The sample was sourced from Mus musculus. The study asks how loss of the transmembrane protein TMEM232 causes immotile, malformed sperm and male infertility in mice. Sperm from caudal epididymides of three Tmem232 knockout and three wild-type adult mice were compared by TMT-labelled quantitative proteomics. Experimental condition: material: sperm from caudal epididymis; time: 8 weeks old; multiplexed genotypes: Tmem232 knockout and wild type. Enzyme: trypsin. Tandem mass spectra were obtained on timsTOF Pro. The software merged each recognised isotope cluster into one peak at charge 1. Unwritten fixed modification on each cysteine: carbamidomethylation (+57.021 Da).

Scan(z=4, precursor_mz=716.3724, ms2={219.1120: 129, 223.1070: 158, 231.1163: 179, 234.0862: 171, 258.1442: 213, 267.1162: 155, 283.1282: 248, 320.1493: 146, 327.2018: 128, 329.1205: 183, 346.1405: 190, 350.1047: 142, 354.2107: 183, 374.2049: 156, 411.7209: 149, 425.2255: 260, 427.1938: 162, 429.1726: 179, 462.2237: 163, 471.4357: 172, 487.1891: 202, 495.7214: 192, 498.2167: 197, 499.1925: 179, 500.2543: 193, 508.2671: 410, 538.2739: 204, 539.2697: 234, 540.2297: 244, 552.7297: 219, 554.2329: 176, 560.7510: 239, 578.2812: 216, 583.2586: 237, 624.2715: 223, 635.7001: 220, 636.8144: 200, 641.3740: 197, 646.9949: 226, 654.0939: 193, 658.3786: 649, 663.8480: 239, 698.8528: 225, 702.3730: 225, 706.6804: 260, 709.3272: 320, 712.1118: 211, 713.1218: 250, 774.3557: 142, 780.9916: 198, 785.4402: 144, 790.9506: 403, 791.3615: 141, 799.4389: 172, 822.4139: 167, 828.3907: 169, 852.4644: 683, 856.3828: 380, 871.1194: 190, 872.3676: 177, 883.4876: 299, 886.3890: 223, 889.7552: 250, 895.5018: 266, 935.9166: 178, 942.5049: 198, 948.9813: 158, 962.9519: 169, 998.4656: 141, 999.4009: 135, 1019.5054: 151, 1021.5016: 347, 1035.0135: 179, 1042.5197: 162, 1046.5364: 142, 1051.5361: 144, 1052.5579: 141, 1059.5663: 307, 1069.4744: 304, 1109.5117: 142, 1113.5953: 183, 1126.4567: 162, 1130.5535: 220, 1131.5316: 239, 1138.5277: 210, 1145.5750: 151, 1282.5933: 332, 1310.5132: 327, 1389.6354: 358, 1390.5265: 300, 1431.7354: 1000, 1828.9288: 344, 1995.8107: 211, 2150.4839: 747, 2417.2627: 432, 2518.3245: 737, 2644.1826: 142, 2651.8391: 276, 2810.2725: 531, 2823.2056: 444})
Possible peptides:
1. SQQTYHSQHGKPLLLEYGHQELLR | 90%
Modifications: none
Formula: C127H196N38O38
Precursor mass error: +1.1 ppm
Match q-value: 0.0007
Stretches of unproven order: S1-H6, S7-H9, G10-K11, P12-E16, G18-H19, Q20-R24
Assigned peaks:
  427.1938 b4-18
  508.2671 y8^2
  540.2297 b9-18^2
  641.3740 y5-17
  658.3786 y5
  712.1118 parent-17^4
  790.9506 y13^2
  852.4644 y7
  883.4876 y15^2
  1059.5663 y18^2
  1282.5933 b11
  1431.7354 parent^2